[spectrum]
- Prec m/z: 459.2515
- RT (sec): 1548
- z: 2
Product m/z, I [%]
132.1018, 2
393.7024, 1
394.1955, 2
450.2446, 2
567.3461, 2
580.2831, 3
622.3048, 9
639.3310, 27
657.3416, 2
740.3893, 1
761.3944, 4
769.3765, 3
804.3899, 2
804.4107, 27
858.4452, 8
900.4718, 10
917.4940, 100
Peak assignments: [(132.1018, "y1"), (394.1955, "y3"), (761.3944, "y7"), (639.3310, "b6"), (393.7024, "b7++"), (622.3048, "b6-NH3"), (769.3765, "b7-NH3"), (450.2446, "p-H2O++"), (917.4940, "p")]
Peptide candidates:
1) RPRGGDFL - 99%
Formula: C40H64N14O11; Calculated mass: 916.4879 Da; Mass error: +0.6 ppm; Bond coverage: 4 of 7; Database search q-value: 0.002; Taxon: Homo sapiens

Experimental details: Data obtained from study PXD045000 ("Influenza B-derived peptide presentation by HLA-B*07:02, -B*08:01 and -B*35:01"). Origin (species): Homo sapiens. Recorded for this sample: strain: C1R.B*07:02; material: B-lymphoblastoid cells; genotype: transfected with HLA-B*07:02; treatment: uninfected; extract: HLA class I peptides immunopurified with W6/32 antibody; fraction: pool 6. Data were acquired on peptides that had not been treated with a protease. The instrument used was Q Exactive.